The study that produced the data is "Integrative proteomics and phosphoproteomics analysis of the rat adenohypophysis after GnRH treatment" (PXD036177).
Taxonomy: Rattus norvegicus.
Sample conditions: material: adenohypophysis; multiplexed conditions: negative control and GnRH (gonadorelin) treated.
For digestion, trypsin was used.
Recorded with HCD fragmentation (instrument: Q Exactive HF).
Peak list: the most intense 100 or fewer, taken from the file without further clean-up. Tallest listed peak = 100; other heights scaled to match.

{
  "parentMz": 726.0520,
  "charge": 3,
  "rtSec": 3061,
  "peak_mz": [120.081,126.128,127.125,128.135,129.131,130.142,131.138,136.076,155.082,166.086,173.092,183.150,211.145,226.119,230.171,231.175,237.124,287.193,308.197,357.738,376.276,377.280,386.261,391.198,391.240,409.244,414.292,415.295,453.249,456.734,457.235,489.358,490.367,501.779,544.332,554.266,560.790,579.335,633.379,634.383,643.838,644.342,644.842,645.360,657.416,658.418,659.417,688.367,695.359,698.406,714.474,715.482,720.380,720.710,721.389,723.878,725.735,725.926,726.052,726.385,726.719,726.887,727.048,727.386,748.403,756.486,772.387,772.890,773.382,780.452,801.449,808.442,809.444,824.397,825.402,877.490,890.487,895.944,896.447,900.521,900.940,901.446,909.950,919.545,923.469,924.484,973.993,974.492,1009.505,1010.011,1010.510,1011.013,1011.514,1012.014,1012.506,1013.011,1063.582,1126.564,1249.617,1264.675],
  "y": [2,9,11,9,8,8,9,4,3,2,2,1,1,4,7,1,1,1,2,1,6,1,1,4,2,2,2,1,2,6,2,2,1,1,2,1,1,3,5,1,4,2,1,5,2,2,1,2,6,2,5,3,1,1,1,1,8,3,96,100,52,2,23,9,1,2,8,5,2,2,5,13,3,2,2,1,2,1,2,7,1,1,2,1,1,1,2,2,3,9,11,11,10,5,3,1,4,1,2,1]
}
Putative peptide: [TMT6plex]-GVSAIVYMVDAADQEK[TMT6plex] with a sodium ion in place of a proton (+21.982 Da) (unlocalised)
Conf.: highly likely, 90%
Alternatives: none found
Protein match: Similar to ADP-ribosylation factor-like 10B (Predicted) (Arl8a, A6ICE2)
Position in protein: 88-103
Organism: Rattus norvegicus
Measured neutral mass: 2175.134 Da
Ions assigned: 126.128 [reporter], 127.125 [reporter], 128.135 [reporter], 129.131 [reporter], 130.142 [reporter], 131.138 [reporter], 136.076 [imm(Y)], 230.171 [intact tag], 231.175 [intact tag iso1], 287.193 [b1], 376.276 [y1], 377.280 [y1 iso1], 386.261 [b2], 544.332 [b4], 633.379 [y3], 634.383 [y3 iso1], 657.416 [b5], 658.418 [b5 iso1], 659.417 [b5 iso2], 720.380 [parent-NH3+++], 720.710 [parent-NH3+++ iso1], 726.052 [parent+++], 726.385 [parent+++ iso1], 726.719 [parent+++ iso2], 727.048 [parent+++ iso3], 748.403 [y4], 756.486 [b6], 890.487 [y6], 895.944 [y14++], 896.447 [y14++ iso1], 919.545 [b7], 1126.564 [y8]